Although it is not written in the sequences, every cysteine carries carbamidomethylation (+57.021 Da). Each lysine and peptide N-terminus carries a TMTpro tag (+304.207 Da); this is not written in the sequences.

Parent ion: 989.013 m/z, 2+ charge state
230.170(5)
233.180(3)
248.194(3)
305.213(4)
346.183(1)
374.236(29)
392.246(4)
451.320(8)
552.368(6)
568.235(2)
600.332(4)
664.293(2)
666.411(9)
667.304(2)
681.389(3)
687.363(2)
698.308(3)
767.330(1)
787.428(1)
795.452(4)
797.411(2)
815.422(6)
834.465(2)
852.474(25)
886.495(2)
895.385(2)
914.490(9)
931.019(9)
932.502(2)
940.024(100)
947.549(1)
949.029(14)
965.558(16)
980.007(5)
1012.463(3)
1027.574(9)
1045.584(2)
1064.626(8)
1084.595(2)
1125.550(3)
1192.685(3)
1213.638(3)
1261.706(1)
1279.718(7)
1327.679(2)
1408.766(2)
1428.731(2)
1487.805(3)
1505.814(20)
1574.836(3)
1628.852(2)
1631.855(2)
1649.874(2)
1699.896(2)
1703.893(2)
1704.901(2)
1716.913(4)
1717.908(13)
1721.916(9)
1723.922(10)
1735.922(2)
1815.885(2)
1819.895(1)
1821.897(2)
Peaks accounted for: y(1)+ (451.320), y(2)+ (552.368), y(3)+ (666.411), y(4)+ (795.452), y(5)+ (852.474), y(6)+ (965.558), y(7)+ (1064.626), y(8)+ (1192.685), y(9)+ (1279.718), y(10)+ (1408.766), y(11)+ (1505.814), b(3)+ (698.308), b(6)+ (1012.463), b(7)+ (1125.550), y(5)-H2O+ (834.465), y(6)-H2O+ (947.549), y(9)-H2O+ (1261.706), y(11)-H2O+ (1487.805), b(3)-H3PO4+ (600.332), b(4)-H3PO4+ (687.363), b(4)-H2O+ (767.330), b(5)-H3PO4+ (815.422), b(5)-H2O+ (895.385), b(6)-H3PO4+ (914.490), b(7)-H3PO4+ (1027.574), b(8)-H3PO4+ (1084.595), b(9)-H3PO4+ (1213.638), b(10)-H3PO4+ (1327.679), b(11)-H3PO4+ (1428.731), parent-H3PO4++ (940.024), parent-H2O++ (980.007), cleaved tag (305.213)
Sequences that fit:
#1 S[Phospho]PESQVIGENTK - 0.99
Mods: phosphorylation on S1
Formula: C69[13C]14H140N17[15N]4O31P
Calculated monoisotopic mass: 1976.0113 Da
Matched intensity: 66%
Protein's organism: Homo sapiens
Observed mass: 1976.011 Da
Stretches of unproven order: none

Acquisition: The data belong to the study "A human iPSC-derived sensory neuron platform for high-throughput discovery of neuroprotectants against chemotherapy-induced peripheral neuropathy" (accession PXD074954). The sample was taken from Homo sapiens. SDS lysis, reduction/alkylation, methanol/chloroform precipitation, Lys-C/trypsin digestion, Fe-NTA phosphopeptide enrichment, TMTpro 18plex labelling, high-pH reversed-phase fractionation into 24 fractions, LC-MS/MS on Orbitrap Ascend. Enzyme used for proteolysis: trypsin. The instrument in this experiment was Orbitrap Ascend; ions were fragmented by HCD.